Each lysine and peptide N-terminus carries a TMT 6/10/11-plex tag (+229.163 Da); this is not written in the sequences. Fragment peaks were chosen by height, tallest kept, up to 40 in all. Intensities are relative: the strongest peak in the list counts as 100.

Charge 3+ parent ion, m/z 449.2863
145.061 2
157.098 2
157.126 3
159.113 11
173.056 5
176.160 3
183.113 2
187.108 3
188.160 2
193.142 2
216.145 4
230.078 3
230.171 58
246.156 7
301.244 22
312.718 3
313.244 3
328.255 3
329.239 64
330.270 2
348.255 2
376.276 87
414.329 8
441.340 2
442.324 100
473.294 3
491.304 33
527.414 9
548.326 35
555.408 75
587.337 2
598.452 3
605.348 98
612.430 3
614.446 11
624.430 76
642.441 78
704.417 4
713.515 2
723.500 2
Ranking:
- VLLSVGGDK, 99%
Formula: C55[13C]8H110N12[15N]2O17; Precursor mass error: -0.9 ppm; Intensity explained: 95%; Bond coverage: 8 of 8
Fragment annotation:
m/z 145.06: int. GD-CO
m/z 157.10: int. VG
m/z 159.11: int. SV-CO
m/z 173.06: int. GD
m/z 187.11: int. SV
m/z 230.08: int. GGD
m/z 230.17: cleaved tag
m/z 246.16: y2^2
m/z 301.24: a1
m/z 329.24: b1
m/z 376.28: y1
m/z 414.33: a2
m/z 442.32: b2
m/z 473.29: y2-H2O
m/z 491.30: y2
m/z 527.41: a3
m/z 548.33: y3
m/z 555.41: b3
m/z 587.34: y4-H2O
m/z 605.35: y4
m/z 614.45: a4
m/z 624.43: b4-H2O
m/z 642.44: b4
m/z 704.42: y5
m/z 723.50: b5-H2O

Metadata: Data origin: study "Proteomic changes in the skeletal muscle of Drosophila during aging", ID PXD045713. The specimen is from Drosophila melanogaster. Experimental condition: run type: fraction series; strain: w1118; material: thorax (skeletal muscle), male; mixed conditions: age 1 week and 8 weeks; fraction: 11. The proteins had been digested by trypsin. Fragmentation: HCD; instrument: Orbitrap Fusion.